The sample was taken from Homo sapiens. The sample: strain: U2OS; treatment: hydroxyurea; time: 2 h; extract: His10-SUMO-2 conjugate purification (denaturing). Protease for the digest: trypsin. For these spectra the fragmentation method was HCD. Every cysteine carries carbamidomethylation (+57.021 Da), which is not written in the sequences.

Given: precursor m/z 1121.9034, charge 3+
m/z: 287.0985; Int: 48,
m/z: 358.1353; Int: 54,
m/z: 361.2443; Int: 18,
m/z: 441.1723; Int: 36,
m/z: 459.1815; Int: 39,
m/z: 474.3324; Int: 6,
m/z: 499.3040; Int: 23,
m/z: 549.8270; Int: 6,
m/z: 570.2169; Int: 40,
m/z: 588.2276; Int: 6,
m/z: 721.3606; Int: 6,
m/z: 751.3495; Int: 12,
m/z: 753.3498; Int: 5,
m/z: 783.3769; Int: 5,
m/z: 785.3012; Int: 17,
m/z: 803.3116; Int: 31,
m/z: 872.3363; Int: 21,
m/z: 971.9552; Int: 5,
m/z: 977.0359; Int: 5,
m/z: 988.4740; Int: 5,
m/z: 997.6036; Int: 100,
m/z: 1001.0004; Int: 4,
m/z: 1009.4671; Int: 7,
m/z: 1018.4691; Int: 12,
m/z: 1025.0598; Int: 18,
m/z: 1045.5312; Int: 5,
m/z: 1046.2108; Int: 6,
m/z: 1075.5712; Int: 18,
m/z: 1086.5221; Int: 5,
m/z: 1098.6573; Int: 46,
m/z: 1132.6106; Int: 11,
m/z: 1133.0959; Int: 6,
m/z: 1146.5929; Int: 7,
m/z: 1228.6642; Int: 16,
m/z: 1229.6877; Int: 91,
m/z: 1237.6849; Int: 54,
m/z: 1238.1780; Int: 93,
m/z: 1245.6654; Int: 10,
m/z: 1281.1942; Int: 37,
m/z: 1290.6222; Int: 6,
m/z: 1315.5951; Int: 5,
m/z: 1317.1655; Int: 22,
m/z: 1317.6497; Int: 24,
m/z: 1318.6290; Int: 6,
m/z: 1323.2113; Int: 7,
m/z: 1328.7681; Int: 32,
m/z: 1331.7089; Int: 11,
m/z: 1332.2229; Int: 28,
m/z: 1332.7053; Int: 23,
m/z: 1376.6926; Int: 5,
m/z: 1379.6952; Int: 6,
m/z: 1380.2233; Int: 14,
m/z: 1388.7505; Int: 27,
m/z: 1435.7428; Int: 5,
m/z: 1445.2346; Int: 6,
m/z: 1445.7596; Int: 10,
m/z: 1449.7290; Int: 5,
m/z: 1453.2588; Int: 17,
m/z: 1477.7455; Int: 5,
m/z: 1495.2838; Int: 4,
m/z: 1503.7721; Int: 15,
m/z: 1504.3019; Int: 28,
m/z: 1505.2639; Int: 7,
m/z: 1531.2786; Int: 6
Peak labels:
y3: 361.2443
y4: 474.3324
y9: 997.6036
y9 2+: 499.3040
y10: 1098.6573
y10 2+: 549.8270
y11: 1229.6877
y12: 1328.7681
y19 2+: 1025.0598
y20 2+: 1075.5712
y21 2+: 1132.6106
y23 2+: 1237.6849
y24 2+: 1281.1942
y25 2+: 1331.7089
y26 2+: 1388.7505
y27 2+: 1453.2588
y28 2+: 1503.7721
b2: 287.0985
b3: 358.1353
b4: 459.1815
b5: 588.2276
b7: 803.3116
b12: 1315.5951
b19 2+: 1018.4691
y23-H2O 2+: 1228.6642
y25-NH3 2+: 1323.2113
y26-NH3 2+: 1380.2233
y28-NH3 2+: 1495.2838
b4-H2O: 441.1723
b5-H2O: 570.2169
b7-H2O: 785.3012
b8-H2O: 872.3363
b19-H2O 2+: 1009.4671
y23 2+ isotope: 1238.1780
Best candidate: [Carbamyl]-DQATENTSPLNTPHTSANLVMTPQGQLLTLK [99%]
Formula: C142H235N41O51S; Monoisotopic mass: 3362.6776 Da; Precursor error: +3.2 ppm; Intensity explained: 78%; Bonds covered: 16 of 30; Observed mass: 3362.688 Da